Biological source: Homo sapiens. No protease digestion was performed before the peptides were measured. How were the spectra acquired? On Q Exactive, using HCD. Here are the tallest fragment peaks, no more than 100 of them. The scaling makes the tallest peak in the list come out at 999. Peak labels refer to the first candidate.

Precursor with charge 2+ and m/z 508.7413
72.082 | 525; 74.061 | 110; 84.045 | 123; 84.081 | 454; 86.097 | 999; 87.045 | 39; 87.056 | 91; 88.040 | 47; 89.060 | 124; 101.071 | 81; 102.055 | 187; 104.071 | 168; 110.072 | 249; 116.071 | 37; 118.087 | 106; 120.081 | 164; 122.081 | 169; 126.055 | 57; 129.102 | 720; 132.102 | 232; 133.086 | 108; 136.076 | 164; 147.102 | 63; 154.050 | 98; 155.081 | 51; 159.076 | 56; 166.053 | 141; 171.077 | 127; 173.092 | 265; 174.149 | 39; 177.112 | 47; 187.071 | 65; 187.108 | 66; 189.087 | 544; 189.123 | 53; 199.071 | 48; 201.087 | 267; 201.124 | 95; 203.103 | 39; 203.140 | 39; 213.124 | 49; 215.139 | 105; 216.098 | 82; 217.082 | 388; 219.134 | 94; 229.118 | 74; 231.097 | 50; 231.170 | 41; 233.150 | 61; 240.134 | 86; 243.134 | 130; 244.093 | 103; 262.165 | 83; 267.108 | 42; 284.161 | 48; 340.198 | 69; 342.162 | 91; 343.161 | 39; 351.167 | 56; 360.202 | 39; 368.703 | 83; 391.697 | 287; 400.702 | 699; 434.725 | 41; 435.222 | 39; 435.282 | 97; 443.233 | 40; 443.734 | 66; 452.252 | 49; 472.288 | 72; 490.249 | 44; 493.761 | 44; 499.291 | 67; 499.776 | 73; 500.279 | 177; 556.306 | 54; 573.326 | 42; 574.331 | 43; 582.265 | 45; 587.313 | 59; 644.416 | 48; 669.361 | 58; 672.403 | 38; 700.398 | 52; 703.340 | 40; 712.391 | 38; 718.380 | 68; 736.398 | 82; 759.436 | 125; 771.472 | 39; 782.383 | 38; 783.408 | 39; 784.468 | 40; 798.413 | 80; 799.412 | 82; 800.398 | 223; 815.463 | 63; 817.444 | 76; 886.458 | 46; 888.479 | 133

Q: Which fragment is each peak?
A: 72.08 = imm(V); 74.06 = imm(T); 84.05 = imm(E-H2O); 86.10 = imm(L/I); 102.06 = imm(E); 110.07 = imm(H); 118.09 = y_1; 189.09 = a_2; 199.07 = b_2-H2O; 201.12 = y_2-H2O; 217.08 = b_2; 219.13 = y_2; 368.70 = y_7-CH4SO(2+); 391.70 = y_7-H2O(2+); 400.70 = y_7(2+); 556.31 = y_5; 703.34 = y_6; 736.40 = y_7-CH4SO; 782.38 = y_7-H2O; 800.40 = y_7

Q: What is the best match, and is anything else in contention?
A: SEPM[Oxidation]LSHTV
Confidence in the match: very high, 99%

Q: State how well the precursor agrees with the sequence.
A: Calculated m/z: 508.7395; error: +3.5 ppm.

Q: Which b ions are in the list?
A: b2.

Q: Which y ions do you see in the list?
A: y1, y2, y5, y6 and y7.